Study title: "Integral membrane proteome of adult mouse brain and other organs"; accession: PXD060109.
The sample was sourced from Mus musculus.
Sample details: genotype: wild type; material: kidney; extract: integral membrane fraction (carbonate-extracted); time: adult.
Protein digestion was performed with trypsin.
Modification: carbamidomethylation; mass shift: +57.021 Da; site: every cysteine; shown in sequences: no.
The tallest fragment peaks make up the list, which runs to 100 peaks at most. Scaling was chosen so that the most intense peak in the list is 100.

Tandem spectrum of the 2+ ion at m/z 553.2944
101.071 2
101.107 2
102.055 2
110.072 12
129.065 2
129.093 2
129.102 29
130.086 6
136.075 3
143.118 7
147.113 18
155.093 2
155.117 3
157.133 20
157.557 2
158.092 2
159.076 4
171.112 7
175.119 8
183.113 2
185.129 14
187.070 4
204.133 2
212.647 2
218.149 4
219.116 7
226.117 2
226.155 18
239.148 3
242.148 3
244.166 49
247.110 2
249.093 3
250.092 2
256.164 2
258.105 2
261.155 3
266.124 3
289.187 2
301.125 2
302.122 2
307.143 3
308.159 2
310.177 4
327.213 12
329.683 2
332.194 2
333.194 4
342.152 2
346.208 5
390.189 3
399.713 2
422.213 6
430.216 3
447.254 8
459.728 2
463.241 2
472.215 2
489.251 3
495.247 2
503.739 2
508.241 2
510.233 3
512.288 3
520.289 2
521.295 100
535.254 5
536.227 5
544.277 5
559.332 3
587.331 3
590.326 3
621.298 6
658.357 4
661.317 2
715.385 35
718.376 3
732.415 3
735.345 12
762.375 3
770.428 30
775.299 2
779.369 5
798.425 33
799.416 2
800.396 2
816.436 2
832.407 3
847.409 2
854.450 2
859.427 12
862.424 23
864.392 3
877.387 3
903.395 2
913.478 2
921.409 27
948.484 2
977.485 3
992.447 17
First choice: AVRPYAGM[Oxidation]PK (99%)
Modified residues: oxidation on M8; Formula: C49H80N14O13S; Monoisotopic mass: 1104.5750 Da; Precursor mass error: -0.7 ppm; Intensity explained: 51%; Backbone bonds with an ion: 7 of 9; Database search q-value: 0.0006; Order not shown by the fragments: A1-V2, P4-Y5
Labelled peaks: 101.107 imm K | 129.102 y1-H2O+ | 130.086 y1-NH3+ | 136.075 imm Y | 143.118 a2+ | 147.113 y1+ | 171.112 b2+ | 226.155 y2-H2O+ | 244.166 y2+ | 327.213 b3+ | 329.683 b6++ | 390.189 y7++ | 459.728 y8-NH3++ | 521.295 p-CH4SO++ | 559.332 a5+ | 587.331 b5+ | 658.357 b6+ | 715.385 b7+ | 779.369 y7+ | 798.425 b8-CH4SO+ | 862.424 b8+